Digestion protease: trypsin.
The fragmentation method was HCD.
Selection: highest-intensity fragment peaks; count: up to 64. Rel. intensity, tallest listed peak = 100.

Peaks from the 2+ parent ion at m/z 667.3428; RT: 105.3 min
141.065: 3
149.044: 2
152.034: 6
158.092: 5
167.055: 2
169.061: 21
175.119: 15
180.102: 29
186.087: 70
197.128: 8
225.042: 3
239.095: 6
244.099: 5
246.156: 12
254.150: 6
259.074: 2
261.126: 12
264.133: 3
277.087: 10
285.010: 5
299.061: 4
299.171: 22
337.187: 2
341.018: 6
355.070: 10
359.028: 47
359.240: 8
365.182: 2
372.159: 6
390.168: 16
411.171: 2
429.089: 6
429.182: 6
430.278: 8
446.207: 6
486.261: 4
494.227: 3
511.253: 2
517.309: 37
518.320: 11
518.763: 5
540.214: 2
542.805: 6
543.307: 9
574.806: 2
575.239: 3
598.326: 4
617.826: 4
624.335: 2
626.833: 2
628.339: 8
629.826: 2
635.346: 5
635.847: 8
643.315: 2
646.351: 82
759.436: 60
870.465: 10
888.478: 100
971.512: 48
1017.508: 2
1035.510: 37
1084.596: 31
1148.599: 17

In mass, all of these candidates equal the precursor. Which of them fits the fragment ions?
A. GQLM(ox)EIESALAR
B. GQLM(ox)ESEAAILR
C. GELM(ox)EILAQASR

Answer: A
Tally of matched b and y ions: 14 for A, 10 for B and 1 for C.

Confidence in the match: very strong
Interpreted peaks:
m/z 158.092: a2
m/z 169.061: b2-NH3
m/z 175.119: y1
m/z 186.087: b2
m/z 246.156: y2
m/z 259.074: internal M(ox)E-H2O
m/z 261.126: internal LM(ox)
m/z 277.087: internal M(ox)E
m/z 299.171: b3
m/z 359.240: y3
m/z 372.159: internal LM(ox)E-H2O
m/z 390.168: internal LM(ox)E
m/z 429.182: b4-NH3
m/z 430.278: y4
m/z 446.207: b4
m/z 511.253: b5-CH4SO
m/z 517.309: y5
m/z 542.805: y10-CH4SO++
m/z 543.307: y10-CH4SO++ 13C
m/z 574.806: y10++
m/z 624.335: b6-CH4SO
m/z 628.339: y6-H2O
m/z 629.826: y11-H2O++
m/z 635.346: p-CH4SO++
m/z 635.847: p-CH4SO++ 13C
m/z 646.351: y6
m/z 759.436: y7
m/z 870.465: y8-H2O
m/z 888.478: y8
m/z 971.512: y9-CH4SO
m/z 1017.508: y9-H2O
m/z 1035.510: y9
m/z 1084.596: y10-CH4SO
m/z 1148.599: y10